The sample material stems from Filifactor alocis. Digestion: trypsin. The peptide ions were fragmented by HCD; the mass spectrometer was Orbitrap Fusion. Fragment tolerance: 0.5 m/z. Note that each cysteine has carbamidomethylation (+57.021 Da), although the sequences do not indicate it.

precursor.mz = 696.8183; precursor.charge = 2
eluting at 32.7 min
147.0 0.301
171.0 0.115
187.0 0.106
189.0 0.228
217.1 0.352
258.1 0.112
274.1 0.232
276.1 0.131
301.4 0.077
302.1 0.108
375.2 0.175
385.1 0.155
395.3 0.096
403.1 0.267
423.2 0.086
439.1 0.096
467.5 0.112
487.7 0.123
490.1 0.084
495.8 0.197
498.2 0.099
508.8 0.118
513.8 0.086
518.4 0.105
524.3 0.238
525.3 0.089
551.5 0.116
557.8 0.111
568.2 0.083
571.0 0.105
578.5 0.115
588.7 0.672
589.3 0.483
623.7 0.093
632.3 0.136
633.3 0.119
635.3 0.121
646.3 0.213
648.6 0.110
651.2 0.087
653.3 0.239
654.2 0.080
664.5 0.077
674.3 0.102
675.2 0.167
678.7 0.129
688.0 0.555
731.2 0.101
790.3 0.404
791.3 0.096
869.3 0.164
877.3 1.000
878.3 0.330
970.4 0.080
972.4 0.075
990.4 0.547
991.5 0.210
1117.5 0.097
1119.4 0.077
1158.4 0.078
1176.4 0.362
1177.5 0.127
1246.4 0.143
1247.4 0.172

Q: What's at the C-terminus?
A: That is lysine (K).

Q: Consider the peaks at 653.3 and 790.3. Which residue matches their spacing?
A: Measured gap 137.0 versus residue mass 137.1: a match to histidine (H).

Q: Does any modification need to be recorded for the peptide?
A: No reportable modification.

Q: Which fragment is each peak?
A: 147.0 (y1), 189.0 (a2), 217.1 (b2), 258.1 (y2-H2O), 274.1 (b3), 276.1 (y2), 375.2 (a4), 385.1 (b4-H2O), 403.1 (b4), 423.2 (y3), 439.1 (y7++), 495.8 (y8++), 498.2 (b5-H2O), 524.3 (y4), 525.3 (y4 M+1), 588.7 (y10++), 635.3 (y5-H2O), 646.3 (y11++), 653.3 (y5), 654.2 (y5 M+1), 688.0 (parent-H2O++), 790.3 (y6), 791.3 (y6 M+1), 869.3 (b8), 877.3 (y7), 878.3 (y7 M+1), 970.4 (b9), 972.4 (y8-H2O), 990.4 (y8), 991.5 (y8 M+1), 1117.5 (b10), 1119.4 (y9), 1158.4 (y10-H2O), 1176.4 (y10), 1177.5 (y10 M+1), 1246.4 (b11)

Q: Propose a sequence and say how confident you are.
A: TDGEISHETFEK 0.99

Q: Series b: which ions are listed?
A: b2, b3, b4, b8, b9, b10 and b11.

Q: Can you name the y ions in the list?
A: y1, y2, y3, y4, y5, y6, y7, y8, y9, y10 and y11.